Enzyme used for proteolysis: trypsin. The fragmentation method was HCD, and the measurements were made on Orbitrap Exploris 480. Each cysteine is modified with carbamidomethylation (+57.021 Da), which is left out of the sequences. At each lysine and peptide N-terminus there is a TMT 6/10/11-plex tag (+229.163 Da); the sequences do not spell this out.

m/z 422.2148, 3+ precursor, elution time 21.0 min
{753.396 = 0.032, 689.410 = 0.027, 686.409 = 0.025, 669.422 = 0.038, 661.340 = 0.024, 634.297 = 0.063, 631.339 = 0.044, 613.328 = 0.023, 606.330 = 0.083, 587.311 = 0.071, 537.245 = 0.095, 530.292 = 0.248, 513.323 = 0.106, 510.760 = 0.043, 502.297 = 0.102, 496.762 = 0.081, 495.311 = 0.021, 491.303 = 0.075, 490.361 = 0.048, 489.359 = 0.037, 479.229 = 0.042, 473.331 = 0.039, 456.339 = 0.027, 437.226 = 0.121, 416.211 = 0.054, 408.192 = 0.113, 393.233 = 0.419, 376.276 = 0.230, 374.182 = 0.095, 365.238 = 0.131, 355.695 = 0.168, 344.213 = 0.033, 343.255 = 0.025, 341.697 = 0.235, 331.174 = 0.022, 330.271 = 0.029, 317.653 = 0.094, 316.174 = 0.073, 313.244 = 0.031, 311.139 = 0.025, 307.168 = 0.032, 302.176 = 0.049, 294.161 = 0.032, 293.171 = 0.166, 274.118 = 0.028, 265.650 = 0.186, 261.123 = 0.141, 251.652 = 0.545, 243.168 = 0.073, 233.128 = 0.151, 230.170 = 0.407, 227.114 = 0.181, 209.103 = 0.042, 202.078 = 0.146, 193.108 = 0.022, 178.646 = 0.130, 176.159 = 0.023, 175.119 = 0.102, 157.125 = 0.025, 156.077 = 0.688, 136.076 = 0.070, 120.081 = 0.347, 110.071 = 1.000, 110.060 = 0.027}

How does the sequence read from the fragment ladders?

Precursor (3+) at m/z 422.2148: neutral mass 1263.623 Da.

y series, read from the C-terminus, starting from water plus a proton (19.018):
y1 156.077: +137.059 = H
y2 227.114: +71.037 = A
y3 374.182: +147.068 = F
y4 537.245: +163.063 = Y
y5 634.297: +97.052 = P
Mass difference, last y ion to MH+: 630.33 = an open gap

Beginning at a proton (1.007), read the b ions from the N-terminus:
b1 393.233: +392.226 = Y with the terminal +229.16
b2 530.292: +137.059 = H
b3 631.339: +101.047 = T

Record: peptide YHTPYFAH, matched; mass 1263.624 Da, calculated.

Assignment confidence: high, 99%
Peak labels: 156.077 (y1); 227.114 (y2); 374.182 (y3); 537.245 (y4); 634.297 (y5); 317.653 (y5(2+)); 393.233 (b1); 530.292 (b2); 265.650 (b2(2+)); 631.339 (b3); 316.174 (b3(2+)); 209.103 (y2-H2O); 613.328 (b3-H2O); 307.168 (b3-H2O(2+)); 355.695 (b4-H2O(2+)); 437.226 (b5-H2O(2+)); 510.760 (b6-H2O(2+)); 365.238 (a1); 502.297 (a2); 416.211 (prec-H2O(3+)); 233.128 (int PY-CO); 261.123 (int PY); 311.139 (int YF); 408.192 (int PYF); 479.229 (int PYFA); 110.071 (Imm-H); 120.081 (Imm-F); 136.076 (Imm-Y); 230.170 (tag ion)